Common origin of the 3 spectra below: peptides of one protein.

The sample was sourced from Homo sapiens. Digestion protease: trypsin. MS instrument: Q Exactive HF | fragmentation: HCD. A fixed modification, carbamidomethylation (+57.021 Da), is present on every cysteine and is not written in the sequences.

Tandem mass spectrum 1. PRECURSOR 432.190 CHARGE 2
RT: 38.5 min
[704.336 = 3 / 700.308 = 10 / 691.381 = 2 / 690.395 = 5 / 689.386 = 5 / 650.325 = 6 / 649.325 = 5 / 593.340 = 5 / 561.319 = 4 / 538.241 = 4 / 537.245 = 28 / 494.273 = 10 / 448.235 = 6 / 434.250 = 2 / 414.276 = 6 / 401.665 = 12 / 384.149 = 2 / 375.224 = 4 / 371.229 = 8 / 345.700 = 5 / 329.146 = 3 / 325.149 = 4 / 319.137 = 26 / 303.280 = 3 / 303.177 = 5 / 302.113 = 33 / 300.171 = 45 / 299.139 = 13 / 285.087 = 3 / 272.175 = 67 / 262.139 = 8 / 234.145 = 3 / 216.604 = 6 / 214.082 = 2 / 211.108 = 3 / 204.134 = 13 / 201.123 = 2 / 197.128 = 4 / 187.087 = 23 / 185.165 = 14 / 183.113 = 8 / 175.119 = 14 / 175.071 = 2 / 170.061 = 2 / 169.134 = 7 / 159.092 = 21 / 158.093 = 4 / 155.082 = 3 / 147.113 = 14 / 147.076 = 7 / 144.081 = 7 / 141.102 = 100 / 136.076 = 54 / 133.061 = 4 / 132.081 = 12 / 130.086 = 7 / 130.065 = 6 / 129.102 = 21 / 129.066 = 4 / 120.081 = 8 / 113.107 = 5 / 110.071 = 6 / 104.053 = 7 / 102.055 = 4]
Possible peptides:
  YYGMSSR (0.95)
Fragment matches: 104.053 = M immonium, 136.076 = Y immonium, 158.093 = y1-NH3, 175.119 = y1, 299.139 = a2, 384.149 = b3, 537.245 = y5, 700.308 = y6

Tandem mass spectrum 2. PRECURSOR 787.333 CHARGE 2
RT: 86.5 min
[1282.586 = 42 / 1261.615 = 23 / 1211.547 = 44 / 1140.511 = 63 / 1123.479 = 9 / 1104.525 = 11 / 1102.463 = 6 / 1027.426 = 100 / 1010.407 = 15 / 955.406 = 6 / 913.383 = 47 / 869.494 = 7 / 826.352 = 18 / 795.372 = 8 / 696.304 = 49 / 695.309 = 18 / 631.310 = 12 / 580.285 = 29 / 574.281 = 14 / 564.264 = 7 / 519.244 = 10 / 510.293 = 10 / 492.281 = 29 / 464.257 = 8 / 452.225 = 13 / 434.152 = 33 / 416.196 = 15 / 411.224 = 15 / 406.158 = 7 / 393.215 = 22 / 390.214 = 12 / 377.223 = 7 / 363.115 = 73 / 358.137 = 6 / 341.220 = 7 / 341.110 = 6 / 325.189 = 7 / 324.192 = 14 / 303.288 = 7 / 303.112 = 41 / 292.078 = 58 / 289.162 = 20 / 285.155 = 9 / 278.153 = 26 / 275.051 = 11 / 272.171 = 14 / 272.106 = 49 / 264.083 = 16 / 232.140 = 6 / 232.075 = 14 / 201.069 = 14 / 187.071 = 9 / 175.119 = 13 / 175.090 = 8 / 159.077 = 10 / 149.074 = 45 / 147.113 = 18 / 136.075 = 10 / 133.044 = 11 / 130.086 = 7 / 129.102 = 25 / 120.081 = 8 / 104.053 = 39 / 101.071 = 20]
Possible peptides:
  MCAALNSMDQYGGR (0.99)
Fragment matches: 101.071 = Q immonium, 104.053 = M immonium, 133.044 = C(cam) immonium, 136.075 = Y immonium, 175.119 = y1, 232.075 = internal CA, 232.140 = y2, 264.083 = a2, 289.162 = y3, 292.078 = b2, 303.112 = internal CAA, 363.115 = b3, 406.158 = a4, 416.196 = internal CAAL, 434.152 = b4, 452.225 = y4, 580.285 = y5, 695.309 = y6, 826.352 = y7, 913.383 = y8, 1010.407 = y9-NH3, 1027.426 = y9, 1123.479 = y10-NH3, 1140.511 = y10, 1211.547 = y11, 1282.586 = y12

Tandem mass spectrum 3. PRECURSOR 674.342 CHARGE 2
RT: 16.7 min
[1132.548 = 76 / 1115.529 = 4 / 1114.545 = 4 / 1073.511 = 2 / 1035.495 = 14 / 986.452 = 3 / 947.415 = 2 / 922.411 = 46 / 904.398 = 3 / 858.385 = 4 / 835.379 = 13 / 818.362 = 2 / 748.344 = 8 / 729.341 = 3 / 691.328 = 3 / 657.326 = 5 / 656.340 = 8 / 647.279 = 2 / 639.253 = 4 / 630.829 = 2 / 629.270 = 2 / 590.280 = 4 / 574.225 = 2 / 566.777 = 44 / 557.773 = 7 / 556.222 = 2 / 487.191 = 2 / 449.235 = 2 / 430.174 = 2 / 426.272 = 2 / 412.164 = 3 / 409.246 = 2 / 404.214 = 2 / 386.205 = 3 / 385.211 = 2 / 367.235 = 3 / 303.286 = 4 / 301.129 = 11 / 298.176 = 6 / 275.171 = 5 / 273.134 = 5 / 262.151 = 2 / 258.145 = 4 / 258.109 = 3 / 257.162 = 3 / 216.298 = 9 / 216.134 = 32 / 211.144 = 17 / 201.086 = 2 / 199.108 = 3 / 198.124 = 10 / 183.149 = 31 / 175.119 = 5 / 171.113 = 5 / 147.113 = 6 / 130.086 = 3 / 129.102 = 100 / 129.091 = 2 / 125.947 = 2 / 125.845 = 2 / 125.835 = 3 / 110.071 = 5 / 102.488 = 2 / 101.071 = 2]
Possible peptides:
  SKPLSSGTGEEQK (0.99)
Fragment matches: 101.071 = Q immonium, 129.102 = y1-H2O, 130.086 = y1-NH3, 147.113 = y1, 183.149 = internal PL-CO, 198.124 = b2-H2O, 199.108 = b2-NH3, 211.144 = internal PL, 216.134 = b2, 257.162 = y2-H2O, 258.109 = internal EQ, 258.145 = y2-NH3, 275.171 = y2, 298.176 = internal PLS, 385.211 = internal PLSS, 386.205 = y3-H2O, 404.214 = y3, 409.246 = b4-NH3, 426.272 = b4, 557.773 = y11-H2O 2+, 566.777 = y11 2+, 590.280 = y5, 630.829 = y12 2+, 691.328 = y6, 748.344 = y7, 835.379 = y8, 904.398 = y9-H2O, 922.411 = y9, 1035.495 = y10, 1073.511 = b11, 1114.545 = y11-H2O, 1115.529 = y11-NH3, 1132.548 = y11

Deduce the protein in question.
Protein bassoon (BSN, Q9UPA5).